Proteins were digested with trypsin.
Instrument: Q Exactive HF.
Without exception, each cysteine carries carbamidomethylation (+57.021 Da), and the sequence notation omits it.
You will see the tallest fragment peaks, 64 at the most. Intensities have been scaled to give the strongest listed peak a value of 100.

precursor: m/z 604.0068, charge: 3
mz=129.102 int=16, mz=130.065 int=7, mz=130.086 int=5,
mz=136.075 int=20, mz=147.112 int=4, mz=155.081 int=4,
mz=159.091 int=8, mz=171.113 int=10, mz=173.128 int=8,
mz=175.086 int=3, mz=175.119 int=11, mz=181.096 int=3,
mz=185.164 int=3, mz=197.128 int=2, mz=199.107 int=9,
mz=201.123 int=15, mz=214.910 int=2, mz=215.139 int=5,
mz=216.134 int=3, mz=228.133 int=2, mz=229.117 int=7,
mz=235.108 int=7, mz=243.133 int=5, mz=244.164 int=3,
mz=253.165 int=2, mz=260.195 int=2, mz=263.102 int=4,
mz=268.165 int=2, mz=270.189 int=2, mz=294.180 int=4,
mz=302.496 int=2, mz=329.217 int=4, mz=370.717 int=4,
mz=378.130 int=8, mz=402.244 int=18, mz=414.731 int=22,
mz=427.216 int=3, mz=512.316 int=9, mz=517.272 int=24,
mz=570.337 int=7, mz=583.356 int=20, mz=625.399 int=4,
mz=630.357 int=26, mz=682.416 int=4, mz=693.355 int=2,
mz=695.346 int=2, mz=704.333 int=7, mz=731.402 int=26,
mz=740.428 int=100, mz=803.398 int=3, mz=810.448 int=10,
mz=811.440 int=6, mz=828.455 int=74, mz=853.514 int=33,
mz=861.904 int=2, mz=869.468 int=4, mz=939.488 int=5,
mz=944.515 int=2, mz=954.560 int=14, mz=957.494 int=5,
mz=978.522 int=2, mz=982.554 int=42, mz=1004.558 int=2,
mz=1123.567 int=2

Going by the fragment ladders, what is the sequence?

The precursor ion at m/z 604.0068 carries charge 3+, so its neutral mass is 1808.999 Da.

Starting from water plus a proton (19.018), the y series reads from the C-terminus:
y1 175.119: +156.101 = R
y3 402.244: +227.125 = a gap consistent with A + R, or L/I + N, or Q + V
y4 517.272: +115.028 = D
y5 630.357: +113.085 = L/I
y6 731.402: +101.045 = T
y7 828.455: +97.053 = P
y8 957.494: +129.039 = E
Between the last y ion and the whole peptide (MH+): 852.51 = an open gap

b ladder from the N-terminus, baseline proton = 1.007:
b2 270.189: +269.182 = a gap consistent with L/I + R
b4 512.316: +242.127 = a gap consistent with E + L/I, or K + N
b5 625.399: +113.083 = L/I
b6 740.428: +115.029 = D
b7 853.514: +113.086 = L/I
b8 982.554: +129.040 = E

Together the steps give [269.182 Da][242.127 Da]LDLEPTLD[227.125 Da]R, with each open stretch written as its mass. Any L could be I.

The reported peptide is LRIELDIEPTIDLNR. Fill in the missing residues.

Gap 269.182 -> LR (269.185)
Gap 242.127 -> IE (242.127)
Gap 227.125 -> LN (227.127)
Total: 1809.000 Da calculated, 1808.999 Da from the precursor.

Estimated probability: 99%
Peak annotations:
171.113,int(PT-CO)
175.119,y1+
181.096,int(PT-H2O)
197.128,int(TI-H2O)
199.107,int(PT)
201.123,int(LD-CO)
215.139,int(TI)
228.133,int(LN)
229.117,int(LD)
243.133,int(IE)
253.165,b2-NH3+
270.189,b2+
370.717,b6++
402.244,y3+
414.731,y7++
427.216,int(PTID)
512.316,b4+
517.272,y4+
625.399,b5+
630.357,y5+
731.402,y6+
740.428,b6+
810.448,y7-H2O+
828.455,y7+
853.514,b7+
939.488,y8-H2O+
954.560,a8+
957.494,y8+
982.554,b8+